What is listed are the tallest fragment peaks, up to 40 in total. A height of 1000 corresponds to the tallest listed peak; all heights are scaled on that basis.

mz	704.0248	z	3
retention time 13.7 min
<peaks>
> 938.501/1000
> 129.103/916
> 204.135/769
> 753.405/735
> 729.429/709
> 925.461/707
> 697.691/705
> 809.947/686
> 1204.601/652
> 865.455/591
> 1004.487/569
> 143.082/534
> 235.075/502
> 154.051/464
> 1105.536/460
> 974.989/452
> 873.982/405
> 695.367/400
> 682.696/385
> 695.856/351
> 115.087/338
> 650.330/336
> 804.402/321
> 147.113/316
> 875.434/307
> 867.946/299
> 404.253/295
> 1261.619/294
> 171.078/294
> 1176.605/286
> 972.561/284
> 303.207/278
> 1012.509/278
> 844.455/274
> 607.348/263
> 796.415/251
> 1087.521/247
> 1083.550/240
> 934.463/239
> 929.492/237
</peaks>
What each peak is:
147.113 y1
729.429 y7
844.455 y8
972.561 y9
607.348 y12(2+)
753.405 y14(2+)
809.947 y15(2+)
873.982 y16(2+)
938.501 y17(2+)
235.075 b2
129.103 y1-H2O
865.455 y16-NH3(2+)
929.492 y17-H2O(2+)
171.078 b2-CH4SO
682.696 prec-CH4SO(3+)
Peptide: SM(ox)EQIYEGAIKDPAKQGTK
Probability correct: 0.99
Also possible: none close
Modified residues: oxidation on M2 | Calculated mass: 2109.0412 Da | Precursor error: +5.4 ppm | Matched intensity: 43% | Bonds covered: 9 of 18 | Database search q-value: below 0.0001 | Source protein: CO-methylating acetyl-CoA synthase (DEACI_1304, A0A8S0WGF2) | Taxon: Acididesulfobacillus acetoxydans | Precursor neutral mass: 2109.053 Da | Order not fixed by the main ion series: S1-M2, Y6-E7, G8-I10, P13-T18
Further peaks fit a co-eluting peptide: RFTGENVAETVGK (2+, m/z 704.37): y2 204.135, y3 303.207, y4 404.253, b7 804.402, b9 1004.487, b10 1105.536, b11 1204.601, b12 1261.619

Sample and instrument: The sample comes from Acididesulfobacillus acetoxydans. Sample details: strain: DSM 29876; material: cells; medium: anoxic basal medium with glycerol and yeast extract; time: mid-exponential phase; treatment: sulfate as electron acceptor (20 mM sulfate). Cleavage enzyme: trypsin. The instrument in this experiment was Orbitrap Exploris 480; ions were fragmented by HCD.